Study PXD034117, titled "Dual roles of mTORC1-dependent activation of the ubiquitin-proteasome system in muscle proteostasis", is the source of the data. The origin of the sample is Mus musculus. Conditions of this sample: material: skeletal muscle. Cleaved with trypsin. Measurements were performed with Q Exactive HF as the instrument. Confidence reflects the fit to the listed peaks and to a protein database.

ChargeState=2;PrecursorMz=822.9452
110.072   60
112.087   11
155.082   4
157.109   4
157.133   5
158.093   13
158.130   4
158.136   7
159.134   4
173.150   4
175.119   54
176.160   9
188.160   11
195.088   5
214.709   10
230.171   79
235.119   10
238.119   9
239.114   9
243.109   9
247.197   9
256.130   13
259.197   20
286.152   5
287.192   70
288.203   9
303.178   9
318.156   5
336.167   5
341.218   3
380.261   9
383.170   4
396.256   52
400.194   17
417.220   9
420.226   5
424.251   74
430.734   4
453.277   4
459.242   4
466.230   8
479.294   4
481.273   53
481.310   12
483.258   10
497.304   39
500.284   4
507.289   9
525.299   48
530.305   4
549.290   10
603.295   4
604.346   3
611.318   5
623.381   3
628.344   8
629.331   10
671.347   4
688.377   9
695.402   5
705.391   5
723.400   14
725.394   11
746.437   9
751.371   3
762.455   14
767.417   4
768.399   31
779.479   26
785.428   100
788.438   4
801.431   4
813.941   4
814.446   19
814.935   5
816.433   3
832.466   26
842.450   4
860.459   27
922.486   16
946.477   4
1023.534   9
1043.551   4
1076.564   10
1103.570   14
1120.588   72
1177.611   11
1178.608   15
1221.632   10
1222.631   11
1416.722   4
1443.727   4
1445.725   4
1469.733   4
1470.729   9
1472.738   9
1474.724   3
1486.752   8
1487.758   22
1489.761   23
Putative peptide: (tmt)-GHTPTHPGTLNQR (99%)
Monoisotopic mass: 1643.8695 Da
Precursor mass error: +3.9 ppm
Matched intensity: 70%
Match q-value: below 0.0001
From protein: Basement membrane-specific heparan sulfate proteoglycan core protein (Hspg2, Q05793)
Species: Mus musculus
Neutral mass: 1643.876 Da
Stretches of unproven order: G8-T9
Annotated peaks:
785.428,y7
230.171,intact tag
424.251,b2
1120.588,y10
287.192,b1
110.072,immonium H
175.119,y1
396.256,a2
525.299,b3
497.304,a3
768.399,y7-NH3
860.459,b6
832.466,a6
259.197,a1
400.194,y3-NH3
922.486,y8
1103.570,y10-NH3
723.400,b5
256.130,PGT internal
158.093,y1-NH3
112.087,immonium R-NH3
1222.631,y11 M+1
483.258,PGTLN internal
1221.632,y11
549.290,b9-H2O^2+
235.119,HP internal
243.109,NQ internal
507.289,b3-H2O
239.114,HT internal
1023.534,y9
417.220,y3
238.119,PGT-H2O internal
688.377,y6
303.178,y2
705.391,b5-H2O
695.402,a5
336.167,HTP internal
286.152,y2-NH3
318.156,HTP-H2O internal
611.318,y11^2+
430.734,b6^2+
842.450,b6-H2O
767.417,y7-H2O
155.082,PG internal
157.109,y1-H2O
530.305,y4
813.941,p-H2O^2+
671.347,y6-NH3
604.346,b4-H2O